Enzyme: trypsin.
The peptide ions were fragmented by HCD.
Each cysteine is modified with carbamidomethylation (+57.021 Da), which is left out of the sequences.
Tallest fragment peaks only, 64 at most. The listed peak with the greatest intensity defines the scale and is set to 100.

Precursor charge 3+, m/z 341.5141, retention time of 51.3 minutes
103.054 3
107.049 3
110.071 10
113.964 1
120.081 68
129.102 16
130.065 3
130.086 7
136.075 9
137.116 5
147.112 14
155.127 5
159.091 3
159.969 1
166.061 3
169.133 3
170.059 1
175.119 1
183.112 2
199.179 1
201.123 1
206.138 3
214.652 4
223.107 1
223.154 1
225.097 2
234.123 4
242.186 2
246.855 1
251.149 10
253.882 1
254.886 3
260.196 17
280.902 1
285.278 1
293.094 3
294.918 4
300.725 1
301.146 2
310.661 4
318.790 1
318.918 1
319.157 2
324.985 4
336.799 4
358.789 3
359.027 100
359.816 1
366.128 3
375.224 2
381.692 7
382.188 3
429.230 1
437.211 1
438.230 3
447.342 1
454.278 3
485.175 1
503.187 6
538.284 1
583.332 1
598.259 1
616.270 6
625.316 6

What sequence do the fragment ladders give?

A precursor at m/z 341.5141 with charge 3+ means a neutral mass of 1021.520 Da.

y series, reading in from the C-terminus, initial value water plus a proton (19.018):
y1 147.112: +128.094 = K
y2 260.196: +113.084 = L/I
y3 375.224: +115.028 = D
y4 538.284: +163.060 = Y
y5 625.316: +87.032 = S
From the last y ion to the whole peptide (MH+): 397.21 = a gap that this step does not resolve

These steps get as far as {397.21}SYDLK, leaving the gaps open. Any L could be I.

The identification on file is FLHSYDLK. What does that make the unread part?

FLH accounts for the 397.21 gap (calc. 397.211).
The peptide's calculated mass is 1021.523 Da.

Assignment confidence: very high
Matched peaks:
  110.07 imm(H)
  120.08 imm(F)
  129.10 y1-H2O
  130.09 y1-NH3
  136.08 imm(Y)
  147.11 y1
  234.12 b4-H2O²⁺
  242.19 y2-H2O
  260.20 y2
  366.13 internal SYD
  375.22 y3
  381.69 y6²⁺
  429.23 y7-H2O²⁺
  438.23 y7²⁺
  503.19 internal HSYD
  538.28 y4
  625.32 y5